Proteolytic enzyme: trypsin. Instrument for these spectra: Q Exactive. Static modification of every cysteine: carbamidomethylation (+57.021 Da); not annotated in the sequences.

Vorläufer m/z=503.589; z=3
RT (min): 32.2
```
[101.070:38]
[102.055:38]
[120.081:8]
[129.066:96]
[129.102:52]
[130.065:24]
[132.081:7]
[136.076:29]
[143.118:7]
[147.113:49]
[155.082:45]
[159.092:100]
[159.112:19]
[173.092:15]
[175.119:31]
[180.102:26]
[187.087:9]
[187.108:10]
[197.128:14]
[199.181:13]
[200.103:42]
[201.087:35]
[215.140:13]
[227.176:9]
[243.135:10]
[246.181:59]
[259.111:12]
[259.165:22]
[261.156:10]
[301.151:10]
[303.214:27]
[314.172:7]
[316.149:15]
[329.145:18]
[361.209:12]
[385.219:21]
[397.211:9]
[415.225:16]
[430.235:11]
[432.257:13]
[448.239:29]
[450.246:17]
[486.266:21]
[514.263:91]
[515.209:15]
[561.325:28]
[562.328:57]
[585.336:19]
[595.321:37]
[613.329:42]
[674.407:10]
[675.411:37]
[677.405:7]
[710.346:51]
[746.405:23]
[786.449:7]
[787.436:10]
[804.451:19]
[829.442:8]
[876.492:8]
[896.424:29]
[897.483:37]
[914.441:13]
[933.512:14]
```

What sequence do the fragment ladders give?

Precursor m/z 503.589, charge 3+, neutral mass 1507.745 Da.

With water plus a proton (19.018) as the starting point, the y ladder from the C-terminus reads:
y1 175.119: +156.101 = R
y2 303.214: +128.095 = K
y3 432.257: +129.043 = E
y4 595.321: +163.064 = Y
y5 710.346: +115.025 = D
y6 896.424: +186.078 = W
Remaining mass between the last y ion and MH+: 612.33 = an open gap

The b ions, taken from the N-terminus, build up from a proton (1.007):
b 385.219: +384.212 = an open gap
b 514.263: +129.044 = E
b 613.329: +99.066 = V
b 914.441: +301.112 = a mass that would fit D + W

Combined: [gap 384.212]EVWDYEKR. These steps give only the mass of each gap.

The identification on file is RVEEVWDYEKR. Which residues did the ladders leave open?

- RVE: calculated 384.212, observed 384.212
Total: 1507.742 Da calculated, 1507.745 Da from the precursor.

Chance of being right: 0.99
Marked peaks: imm W 159.092 | b4 514.263 | y5 710.346 | b5 613.329 | imm E 102.055 | y4 595.321 | y1 175.119 | imm Y 136.076 | y6 896.424 | y2 303.214 | a4 486.266 | b3 385.219 | a5 585.336 | y3 432.257 | b7 914.441 | b2-NH3²⁺ 120.081